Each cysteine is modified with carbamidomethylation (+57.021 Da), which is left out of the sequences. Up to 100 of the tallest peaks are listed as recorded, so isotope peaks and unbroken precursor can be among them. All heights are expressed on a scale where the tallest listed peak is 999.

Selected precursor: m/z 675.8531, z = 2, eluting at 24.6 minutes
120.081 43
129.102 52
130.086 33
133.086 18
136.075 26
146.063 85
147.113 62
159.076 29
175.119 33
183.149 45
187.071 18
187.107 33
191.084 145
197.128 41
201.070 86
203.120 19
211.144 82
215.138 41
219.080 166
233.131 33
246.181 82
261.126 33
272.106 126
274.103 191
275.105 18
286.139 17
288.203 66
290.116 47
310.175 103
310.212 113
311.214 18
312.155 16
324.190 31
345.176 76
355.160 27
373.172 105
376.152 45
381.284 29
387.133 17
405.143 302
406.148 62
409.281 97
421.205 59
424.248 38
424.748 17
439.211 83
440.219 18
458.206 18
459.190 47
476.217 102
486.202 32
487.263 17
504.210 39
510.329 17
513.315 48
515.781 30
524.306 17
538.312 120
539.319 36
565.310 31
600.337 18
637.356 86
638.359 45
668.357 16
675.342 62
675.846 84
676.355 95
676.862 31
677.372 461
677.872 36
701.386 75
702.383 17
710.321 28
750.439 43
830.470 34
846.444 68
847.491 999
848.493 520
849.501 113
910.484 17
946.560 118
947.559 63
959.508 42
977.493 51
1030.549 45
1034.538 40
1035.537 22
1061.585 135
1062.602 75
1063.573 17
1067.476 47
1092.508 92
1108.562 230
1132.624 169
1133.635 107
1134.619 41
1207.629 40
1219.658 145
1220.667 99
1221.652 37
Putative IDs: {"MSADVPLVVEYK": "99%"}
Modified residues: none; Formula: C61H99N13O19S; Monoisotopic mass: 1349.6901 Da; Precursor mass error: +1.2 ppm; Matched intensity: 65%; Bonds covered: 9 of 11; Precursor neutral mass: 1349.692 Da
Assignments:
147.113 y1
310.175 y2
637.356 y5
750.439 y6
847.491 y7
424.248 y7²⁺
946.560 y8
1061.585 y9
1132.624 y10
1219.658 y11
219.080 b2
290.116 b3
405.143 b4
504.210 b5
129.102 y1-H2O
130.086 y1-NH3
421.205 y3-H2O
830.470 y7-NH3
201.070 b2-H2O
272.106 b3-H2O
387.133 b4-H2O
486.202 b5-H2O
191.084 a2
476.217 a5
675.846 precursor²⁺
159.076 int(SA)
183.149 int(PL-CO)
187.071 int(AD)
197.128 int(VP)
211.144 int(PL)
274.103 int(SAD)
286.139 int(ADV)
310.212 int(VPL)
312.155 int(DVP)
373.172 int(SADV)
409.281 int(VPLV)
701.386 int(PLVVEY)
136.075 imm. Y
275.105 int(SAD) 13C
311.214 int(VPL) 13C
406.148 b4 13C
424.748 y7²⁺ 13C
638.359 y5 13C
702.383 int(PLVVEY) 13C
848.493 y7 13C
849.501 y7 13C2
947.559 y8 13C
1133.635 y10 13C
1220.667 y11 13C

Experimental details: Source organism: Homo sapiens. Conditions of this sample: run type: fraction series; strain: HEK293; material: cells; fraction: 07. Peptide fragmentation: HCD.